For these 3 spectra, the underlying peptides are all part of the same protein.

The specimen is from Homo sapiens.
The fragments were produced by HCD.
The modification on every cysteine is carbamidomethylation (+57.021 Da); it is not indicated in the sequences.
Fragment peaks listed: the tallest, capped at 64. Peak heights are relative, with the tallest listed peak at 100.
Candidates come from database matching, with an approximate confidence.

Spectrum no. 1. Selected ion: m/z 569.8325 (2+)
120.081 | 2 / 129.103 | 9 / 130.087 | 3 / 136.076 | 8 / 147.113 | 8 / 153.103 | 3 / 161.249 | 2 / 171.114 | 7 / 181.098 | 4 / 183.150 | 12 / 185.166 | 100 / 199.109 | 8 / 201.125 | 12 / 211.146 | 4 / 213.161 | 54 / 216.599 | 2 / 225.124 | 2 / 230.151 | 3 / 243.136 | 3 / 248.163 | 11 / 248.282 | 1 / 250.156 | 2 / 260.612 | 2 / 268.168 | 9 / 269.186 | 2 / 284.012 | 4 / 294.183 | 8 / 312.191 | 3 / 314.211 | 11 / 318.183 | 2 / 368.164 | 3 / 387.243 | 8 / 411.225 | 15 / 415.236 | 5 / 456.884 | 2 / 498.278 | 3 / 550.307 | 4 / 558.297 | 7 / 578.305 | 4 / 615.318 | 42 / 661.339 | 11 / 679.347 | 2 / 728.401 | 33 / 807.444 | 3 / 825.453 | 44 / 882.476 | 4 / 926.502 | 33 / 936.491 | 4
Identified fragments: 147.113 = y1, 248.163 = y2, 411.225 = y3, 558.297 = y4, 615.318 = y5, 728.401 = y6, 825.453 = y7, 926.502 = y8, 213.161 = b2, 314.211 = b3, 129.103 = y1-H2O, 130.087 = y1-NH3, 230.151 = y2-H2O, 807.444 = y7-H2O, 185.166 = a2, 171.114 = int(LG), 181.098 = int(TP-H2O), 183.150 = int(PL-CO), 199.109 = int(TP), 201.125 = int(VT), 211.146 = int(PL), 268.168 = int(PLG), 294.183 = int(TPL-H2O), 312.191 = int(TPL), 318.183 = int(LGF), 368.164 = int(GFY), 415.236 = int(PLGF), 679.347 = int(PLGFYT), 120.081 = Imm-F, 136.076 = Imm-Y
Match: LVTPLGFYTK
Match confidence: very strong, 99%
Lower-ranked matches: none in contention

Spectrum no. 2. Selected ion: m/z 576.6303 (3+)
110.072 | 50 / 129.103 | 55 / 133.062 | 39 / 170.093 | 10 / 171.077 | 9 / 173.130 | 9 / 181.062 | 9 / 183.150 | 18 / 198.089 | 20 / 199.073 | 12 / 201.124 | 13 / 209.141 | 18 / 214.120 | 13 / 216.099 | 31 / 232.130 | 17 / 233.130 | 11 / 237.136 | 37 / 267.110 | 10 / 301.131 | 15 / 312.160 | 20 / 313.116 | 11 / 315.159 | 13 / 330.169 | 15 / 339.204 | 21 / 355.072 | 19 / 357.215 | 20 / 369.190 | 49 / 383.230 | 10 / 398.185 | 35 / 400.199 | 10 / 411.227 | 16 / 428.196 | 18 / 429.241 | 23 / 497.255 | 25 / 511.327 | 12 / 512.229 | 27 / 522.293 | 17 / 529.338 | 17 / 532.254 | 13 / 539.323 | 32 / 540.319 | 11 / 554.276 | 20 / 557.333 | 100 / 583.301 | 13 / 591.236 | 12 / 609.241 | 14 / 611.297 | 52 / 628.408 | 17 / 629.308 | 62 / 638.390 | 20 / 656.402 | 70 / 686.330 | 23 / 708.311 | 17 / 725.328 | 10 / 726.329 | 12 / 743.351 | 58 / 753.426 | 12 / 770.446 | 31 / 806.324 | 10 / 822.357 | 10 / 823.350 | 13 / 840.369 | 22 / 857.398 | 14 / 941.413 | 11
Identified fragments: 133.062 = y1, 232.130 = y2, 369.190 = y3, 532.254 = y4, 629.308 = y5, 315.159 = y5²⁺, 686.330 = y6, 743.351 = y7, 857.398 = y8, 357.215 = b3, 557.333 = b5, 656.402 = b6, 770.446 = b7, 214.120 = y2-H2O, 726.329 = y7-NH3, 840.369 = y8-NH3, 941.413 = y9-NH3, 339.204 = b3-H2O, 539.323 = b5-H2O, 638.390 = b6-H2O, 529.338 = a5, 628.408 = a6, 173.130 = int(SL-CO), 198.089 = int(NT-H2O), 201.124 = int(SL), 209.141 = int(HV-CO), 216.099 = int(NT), 237.136 = int(HV), 301.131 = int(YH), 330.169 = int(ESL), 398.185 = int(PYH), 400.199 = int(YHV), 497.255 = int(PYHV), 110.072 = Imm-H
Match: KVESLVNTNGGPYHVN
Match confidence: very strong, 99%
Lower-ranked matches: none in contention

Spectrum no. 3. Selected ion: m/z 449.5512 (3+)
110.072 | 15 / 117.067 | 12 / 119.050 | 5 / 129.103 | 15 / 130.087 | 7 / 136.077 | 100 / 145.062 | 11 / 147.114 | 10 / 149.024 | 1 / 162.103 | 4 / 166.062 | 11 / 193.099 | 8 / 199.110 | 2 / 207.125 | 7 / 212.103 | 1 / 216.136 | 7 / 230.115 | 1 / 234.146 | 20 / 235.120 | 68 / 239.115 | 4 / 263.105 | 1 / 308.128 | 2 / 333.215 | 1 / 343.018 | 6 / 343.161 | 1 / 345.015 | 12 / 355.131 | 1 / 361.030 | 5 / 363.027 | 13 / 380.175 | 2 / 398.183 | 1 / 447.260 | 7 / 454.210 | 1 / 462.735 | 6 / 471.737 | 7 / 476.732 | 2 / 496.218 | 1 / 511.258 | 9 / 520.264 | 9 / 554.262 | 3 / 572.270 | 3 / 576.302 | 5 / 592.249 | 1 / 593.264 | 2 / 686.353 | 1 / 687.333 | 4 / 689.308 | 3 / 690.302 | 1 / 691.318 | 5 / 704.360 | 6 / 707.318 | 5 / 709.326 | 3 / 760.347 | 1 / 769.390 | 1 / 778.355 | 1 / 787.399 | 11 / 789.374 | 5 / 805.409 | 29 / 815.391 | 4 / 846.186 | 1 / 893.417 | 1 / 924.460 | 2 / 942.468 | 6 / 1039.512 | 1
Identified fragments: 147.114 = y1, 234.146 = y2, 333.215 = y3, 447.260 = y4, 576.302 = y5, 704.360 = y6, 805.409 = y7, 942.468 = y8, 471.737 = y8²⁺, 520.264 = y9²⁺, 145.062 = b2, 308.128 = b3, 129.103 = y1-H2O, 130.087 = y1-NH3, 216.136 = y2-H2O, 686.353 = y6-H2O, 687.333 = y6-NH3, 787.399 = y7-H2O, 924.460 = y8-H2O, 462.735 = y8-H2O²⁺, 511.258 = y9-H2O²⁺, 117.067 = a2, 207.125 = int(PH-CO), 212.103 = int(TQ-H2O), 230.115 = int(TQ), 235.120 = int(PH), 239.115 = int(HT), 343.161 = int(ENV), 398.183 = int(YPH), 496.218 = int(HTQE), 707.318 = int(PHTQEN), 110.072 = Imm-H, 136.077 = Imm-Y
Match: SGYPHTQENVSK
Match confidence: very strong, 99%
Lower-ranked matches: none in contention

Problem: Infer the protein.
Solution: GTPase IMAP family member 8 (GIMAP8, Q8ND71).

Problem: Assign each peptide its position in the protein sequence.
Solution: KVESLVNTNGGPYHVN (188-203), LVTPLGFYTK (329-338), SGYPHTQENVSK (631-642).

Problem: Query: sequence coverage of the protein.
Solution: 6% of the protein: 38 of 665 residues.